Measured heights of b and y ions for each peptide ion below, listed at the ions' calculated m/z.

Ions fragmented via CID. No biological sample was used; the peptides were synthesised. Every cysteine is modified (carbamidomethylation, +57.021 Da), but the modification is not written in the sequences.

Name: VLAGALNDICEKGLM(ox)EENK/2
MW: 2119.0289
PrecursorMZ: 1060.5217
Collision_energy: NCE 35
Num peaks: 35
390.1983 6 y3
412.2554 12 b5
519.2409 15 y4
525.3395 21 b6
639.3824 12 b7
666.2763 21 y5
727.8872 3 b14++
754.4094 45 b8
779.3604 9 y6
798.3557 9 y13++
801.4049 3 b15++
836.3818 70 y7
854.8976 24 y14++
867.4935 18 b9
890.4162 6 y15++
918.9269 55 y16++
930.4475 9 b17++
954.4455 100 y17++
964.4768 39 y8
987.4690 12 b18++
1010.9875 12 y18++
1027.5240 9 b10
1093.5194 18 y9
1156.5667 21 b11
1253.5500 45 y10
1284.6616 21 b12
1341.6831 9 b13
1366.6342 48 y11
1454.7672 24 b14
1481.6610 24 y12
1595.7040 21 y13
1601.8026 15 b15
1708.7881 9 y14
1730.8452 6 b16
1859.8878 15 b17

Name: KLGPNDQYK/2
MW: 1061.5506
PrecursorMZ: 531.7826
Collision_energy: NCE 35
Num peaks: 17
242.1863 10 b2
299.2078 2 b3
310.1761 6 y2
382.6823 4 y6++
411.1931 3 y7++
438.2347 23 y3
458.7298 1 b8++
467.7351 9 y8++
510.3035 4 b5
553.2617 3 y4
625.3304 39 b6
667.3046 1 y5
753.3890 10 b7
764.3574 12 y6
821.3788 100 y7
916.4523 19 b8
934.4629 58 y8

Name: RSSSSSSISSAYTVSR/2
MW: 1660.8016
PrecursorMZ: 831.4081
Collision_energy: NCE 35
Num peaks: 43
262.1510 7 y2
331.1725 10 b3
361.2194 7 y3
396.6960 14 b8++
418.2045 10 b4
435.7194 7 y8++
440.2120 10 b9++
462.2671 17 y4
483.7280 10 b10++
492.2614 17 y9++
505.2365 14 b5
519.2465 7 b11++
535.7775 10 y10++
579.2935 7 y11++
592.2686 14 b6
600.7782 10 b12++
622.8095 14 y12++
625.3304 38 y5
651.3021 31 b13++
666.3255 24 y13++
679.3005 41 b7
696.3675 38 y6
700.8362 14 b14++
709.8416 17 y14++
744.3522 21 b15++
753.3575 31 y15++
783.3995 55 y7
792.3846 100 b8
870.4316 52 y8
879.4166 31 b9
966.4487 28 b10
983.5156 34 y9
1037.4858 69 b11
1070.5476 31 y10
1157.5797 48 y11
1200.5491 59 b12
1244.6117 24 y12
1301.5968 31 b13
1331.6438 21 y13
1400.6652 34 b14
1418.6758 34 y14
1487.6973 52 b15
1505.7078 83 y15

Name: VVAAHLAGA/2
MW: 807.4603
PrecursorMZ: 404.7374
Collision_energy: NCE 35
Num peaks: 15
147.0764 4 y2
199.1441 31 b2
270.1812 2 b3
305.6690 1 y7++
331.1976 2 y4
355.2032 2 y8++
360.2136 4 b8++
468.2565 1 y5
478.2773 1 b5
539.2936 4 y6
591.3613 2 b6
610.3307 100 y7
662.3984 12 b7
709.3992 3 y8
719.4199 2 b8

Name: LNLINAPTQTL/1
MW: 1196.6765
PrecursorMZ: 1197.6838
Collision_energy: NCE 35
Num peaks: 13
361.2082 1 y3
454.3024 1 b4
559.3086 100 y5
568.3453 2 b5
630.3457 30 y6
639.3824 27 b6
744.3887 14 y7
837.4828 5 b8
857.4727 9 y8
965.5414 37 b9
970.5568 1 y9
1066.5891 52 b10
1084.5997 7 y10

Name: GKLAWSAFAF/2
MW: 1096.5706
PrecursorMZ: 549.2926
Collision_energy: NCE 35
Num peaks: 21
166.0863 23 y1
186.1237 6 b2
237.1234 26 y2
299.2078 2 b3
322.1818 2 b6++
357.7003 2 b7++
370.2449 30 b4
384.1918 18 y3
431.2345 2 b8++
455.2289 12 y4
466.7531 14 b9++
520.7818 4 y9++
542.2609 46 y5
556.3242 34 b5
643.3562 12 b6
714.3933 21 b7
728.3402 34 y6
799.3774 5 y7
861.4617 47 b8
912.4614 11 y8
932.4988 100 b9

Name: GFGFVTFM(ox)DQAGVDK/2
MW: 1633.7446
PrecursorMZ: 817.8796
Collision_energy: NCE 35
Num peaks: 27
262.1186 10 b3
361.2082 4 y3
409.1870 8 b4
418.2296 11 y4
489.2667 12 y5
508.2554 16 b5
513.7317 1 y9++
564.2555 4 y10++
609.3031 8 b6
613.7897 3 y11++
617.3253 8 y6
715.8347 13 y13++
732.3522 19 y7
756.3715 5 b7
789.3689 1 y14++
879.3876 28 y8
903.4069 5 b8
1018.4339 6 b9
1026.4561 40 y9
1127.5038 100 y10
1146.4924 6 b10
1217.5295 7 b11
1226.5721 35 y11
1274.5510 2 b12
1373.6195 13 b13
1430.6620 2 y13
1488.6464 5 b14

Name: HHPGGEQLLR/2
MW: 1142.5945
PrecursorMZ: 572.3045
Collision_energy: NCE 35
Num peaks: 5
275.1251 33 b2
435.2456 3 y8++
503.7751 26 y9++
772.4312 3 y7
869.4839 100 y8

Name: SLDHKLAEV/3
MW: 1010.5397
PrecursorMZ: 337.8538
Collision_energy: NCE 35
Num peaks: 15
118.0863 10 y1
201.1234 15 b2
227.1082 2 b4++
280.1761 2 y5++
291.1557 1 b5++
347.6978 2 b6++
348.7056 3 y6++
383.2163 3 b7++
406.2191 39 y7++
431.2500 1 y4
447.7376 100 b8++
453.2092 1 b4
462.7611 7 y8++
559.3450 1 y5
694.3882 3 b6

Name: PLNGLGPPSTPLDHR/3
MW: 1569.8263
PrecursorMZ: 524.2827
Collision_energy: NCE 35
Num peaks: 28
175.1190 2 y1
211.1441 11 b2
312.1779 16 y2
319.1745 39 y5++
325.1870 17 b3
369.6983 7 y6++
382.2085 7 b4
413.2143 3 y7++
427.2048 12 y3
461.7407 3 y8++
495.2926 20 b5
510.2671 44 y9++
538.7778 31 y10++
540.2889 11 y4
552.3140 8 b6
595.3198 9 y11++
623.8306 18 y12++
637.3416 51 y5
649.3668 8 b7
680.8521 100 y13++
698.8646 3 b14++
737.3940 14 y14++
738.3893 10 y6
746.4196 2 b8
825.4213 4 y7
833.4516 2 b9
922.4741 7 y8
934.4993 7 b10

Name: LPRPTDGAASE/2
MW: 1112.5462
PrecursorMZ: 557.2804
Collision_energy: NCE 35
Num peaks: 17
235.0925 50 y2
306.1296 8 y3
367.2452 16 b3
404.7192 10 b8++
434.1881 10 y5
440.2378 26 b9++
464.2980 5 b4
483.7538 94 b10++
500.7383 16 y10++
549.2151 13 y6
680.3726 21 b6
737.3940 6 b7
747.3156 16 y8
808.4312 45 b8
879.4683 100 b9
903.4166 6 y9
966.5003 24 b10

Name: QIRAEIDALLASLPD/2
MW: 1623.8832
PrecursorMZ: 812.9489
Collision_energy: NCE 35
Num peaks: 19
231.0975 9 y2
344.1816 7 y3
431.2137 2 y4
502.2508 5 y5
505.7851 16 b9++
562.3271 35 b10++
598.3307 56 b5
615.3348 7 y6
641.3617 49 b12++
697.9037 26 b13++
711.4148 7 b6
728.4189 7 y7
746.4301 23 b14++
897.4789 5 b8
1010.5629 16 b9
1123.6470 19 b10
1194.6841 21 b11
1281.7162 12 b12
1394.8002 100 b13